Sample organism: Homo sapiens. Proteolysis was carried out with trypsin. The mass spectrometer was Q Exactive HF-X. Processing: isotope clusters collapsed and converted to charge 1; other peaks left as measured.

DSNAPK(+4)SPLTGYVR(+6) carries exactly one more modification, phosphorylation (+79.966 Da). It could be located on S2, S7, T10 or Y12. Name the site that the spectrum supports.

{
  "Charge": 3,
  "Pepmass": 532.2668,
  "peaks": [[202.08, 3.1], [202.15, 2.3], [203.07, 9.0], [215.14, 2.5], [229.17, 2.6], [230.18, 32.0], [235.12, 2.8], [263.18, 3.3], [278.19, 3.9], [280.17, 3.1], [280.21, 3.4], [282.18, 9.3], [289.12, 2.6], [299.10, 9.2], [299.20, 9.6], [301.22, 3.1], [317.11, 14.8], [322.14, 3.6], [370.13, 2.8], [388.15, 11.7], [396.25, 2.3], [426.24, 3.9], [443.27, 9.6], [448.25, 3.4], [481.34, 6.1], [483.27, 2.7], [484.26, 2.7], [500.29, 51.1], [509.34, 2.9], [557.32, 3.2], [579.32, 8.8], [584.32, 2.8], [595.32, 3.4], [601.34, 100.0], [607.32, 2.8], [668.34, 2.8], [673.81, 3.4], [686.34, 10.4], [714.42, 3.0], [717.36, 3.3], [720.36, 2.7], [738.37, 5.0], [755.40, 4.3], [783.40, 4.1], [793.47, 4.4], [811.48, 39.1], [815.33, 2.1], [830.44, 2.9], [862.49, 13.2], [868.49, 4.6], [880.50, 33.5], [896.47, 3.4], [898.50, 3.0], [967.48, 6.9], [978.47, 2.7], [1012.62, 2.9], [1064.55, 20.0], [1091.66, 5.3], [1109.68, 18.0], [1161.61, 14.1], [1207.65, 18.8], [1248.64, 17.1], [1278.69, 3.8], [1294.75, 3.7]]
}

site: S7 | peptide: DSNAPK(+4)S(ph)PLTGYVR(+6). Judged by y5 at 601.34, y6 at 714.42 and y7 at 811.48, the fit is to S7 and not to T10. On the basis of b3 at 317.11, b4 at 388.15 and y10 at 1207.65, the site that fits is S7, not S2. When tested against y4 at 500.29, y5 at 601.34 and y7 at 811.48, the placement at S7 holds and the placement at Y12 does not.

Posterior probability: 0.99
Labelled peaks: 280.21 is y2, 443.27 is y3, 500.29 is y4, 601.34 is y5, 714.42 is y6, 811.48 is y7, 978.47 is y8, 1207.65 is y10, 1278.69 is y11, 203.07 is b2, 317.11 is b3, 388.15 is b4, 263.18 is y2-NH3, 483.27 is y4-NH3, 584.32 is y5-NH3, 793.47 is y7-H2O, 880.50 is y8-H3PO4, 1012.62 is y9-H3PO4, 1109.68 is y10-H3PO4, 595.32 is y10-H2O++, 1294.75 is y12-H3PO4, 299.10 is b3-H2O, 370.13 is b4-H2O, 686.34 is b7-H3PO4, 783.40 is b8-H3PO4, 289.12 is a3, 202.08 is SN internal, 215.14 is LT internal, 230.18 is PK(+4) internal, 301.22 is APK(+4) internal, 322.14 is TGY internal, 607.32 is PK(+4)S(ph)PL internal